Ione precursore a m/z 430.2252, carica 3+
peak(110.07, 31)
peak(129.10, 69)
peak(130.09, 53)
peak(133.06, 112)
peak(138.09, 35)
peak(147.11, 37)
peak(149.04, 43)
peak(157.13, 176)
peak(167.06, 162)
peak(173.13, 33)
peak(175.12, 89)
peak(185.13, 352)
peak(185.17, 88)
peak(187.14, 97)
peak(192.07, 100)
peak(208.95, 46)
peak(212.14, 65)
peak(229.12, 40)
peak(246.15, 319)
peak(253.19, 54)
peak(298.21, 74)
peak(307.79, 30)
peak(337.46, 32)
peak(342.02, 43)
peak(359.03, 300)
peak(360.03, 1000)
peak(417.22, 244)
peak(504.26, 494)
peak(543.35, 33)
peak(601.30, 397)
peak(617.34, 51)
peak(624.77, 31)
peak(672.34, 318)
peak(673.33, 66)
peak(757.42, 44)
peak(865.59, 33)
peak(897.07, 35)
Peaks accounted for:
y1+ 175.12
y4+ 417.22
y5+ 504.26
y6+ 617.34
b5+ 601.30
b6+ 672.34
Peptide matches:
#1 DRTLDALSGGQR (prob. 90%)
PTMs: none
Formula: C51H89N19O20
Theoretical neutral mass: 1287.6531 Da
Precursor error: +0.5 ppm
Share of listed intensity explained: 30%
Bonds covered: 5 of 11
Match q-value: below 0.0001
Organism: Bacillus subtilis
Precursor neutral mass: 1287.654 Da
Order taken from the database: D1-D5, G9-Q11

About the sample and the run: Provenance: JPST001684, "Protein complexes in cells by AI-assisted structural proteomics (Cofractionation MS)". Sampled organism(s): Bacillus subtilis subsp. subtilis str. 168. Experimental condition: strain: 168. Protease: trypsin. Data were collected on Q Exactive.